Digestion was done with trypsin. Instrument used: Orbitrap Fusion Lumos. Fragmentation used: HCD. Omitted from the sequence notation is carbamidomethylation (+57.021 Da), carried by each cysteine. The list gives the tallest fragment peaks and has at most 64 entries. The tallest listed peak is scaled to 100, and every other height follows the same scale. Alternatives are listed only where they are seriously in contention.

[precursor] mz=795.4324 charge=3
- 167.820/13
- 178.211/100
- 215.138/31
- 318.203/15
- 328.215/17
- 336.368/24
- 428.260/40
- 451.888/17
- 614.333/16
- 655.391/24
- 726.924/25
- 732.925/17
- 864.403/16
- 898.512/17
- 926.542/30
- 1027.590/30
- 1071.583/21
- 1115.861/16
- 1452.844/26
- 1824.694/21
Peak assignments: [(428.260, "y4+"), (655.391, "y6+ +NI"), (926.542, "y9+ +GTL"), (1027.590, "y10+ +T"), (1452.844, "y14+"), (726.924, "y14++"), (898.512, "y17++ +ELT"), (1071.583, "y20++ +SMQ"), (215.138, "a2+")]
Suggested sequence: EISMQELTPTKVTGTLNIPVGR (90%)
Elemental formula: C103H178N28O34S; Neutral mass: 2383.275 Da